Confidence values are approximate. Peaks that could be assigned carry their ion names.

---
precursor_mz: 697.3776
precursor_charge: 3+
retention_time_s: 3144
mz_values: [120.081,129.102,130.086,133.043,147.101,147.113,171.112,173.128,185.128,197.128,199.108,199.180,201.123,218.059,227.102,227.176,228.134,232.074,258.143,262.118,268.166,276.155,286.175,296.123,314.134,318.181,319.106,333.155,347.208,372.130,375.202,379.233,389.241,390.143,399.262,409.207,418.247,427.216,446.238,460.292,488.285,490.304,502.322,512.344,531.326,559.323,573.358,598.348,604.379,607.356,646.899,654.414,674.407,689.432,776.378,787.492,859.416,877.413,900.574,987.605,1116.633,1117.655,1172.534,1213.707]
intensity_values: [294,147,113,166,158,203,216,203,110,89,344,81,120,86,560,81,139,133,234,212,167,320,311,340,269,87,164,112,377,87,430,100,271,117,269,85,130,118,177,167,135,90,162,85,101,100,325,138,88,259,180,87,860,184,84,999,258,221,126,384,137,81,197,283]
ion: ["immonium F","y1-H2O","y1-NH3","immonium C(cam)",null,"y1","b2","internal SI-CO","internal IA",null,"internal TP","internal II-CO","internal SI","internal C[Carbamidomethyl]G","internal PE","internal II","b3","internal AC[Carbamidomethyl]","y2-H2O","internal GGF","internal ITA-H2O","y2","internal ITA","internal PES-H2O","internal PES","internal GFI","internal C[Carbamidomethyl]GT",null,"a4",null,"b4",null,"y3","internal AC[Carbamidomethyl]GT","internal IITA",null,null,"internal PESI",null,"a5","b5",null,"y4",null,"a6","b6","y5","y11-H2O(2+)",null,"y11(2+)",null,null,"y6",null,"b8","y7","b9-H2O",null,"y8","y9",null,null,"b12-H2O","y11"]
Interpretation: IGGFIAC[Carbamidomethyl]GTPESIITALIEK - 99%
Modified residues: carbamidomethylation on C7
Explained intensity: 84%
Bonds covered: 16 of 19
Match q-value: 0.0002
Residues whose order the peaks leave open: I1-G2, C7-G8, P10-E11

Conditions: Proteolytic enzyme: trypsin. Fragment spectra were generated by HCD and measured on Q Exactive HF.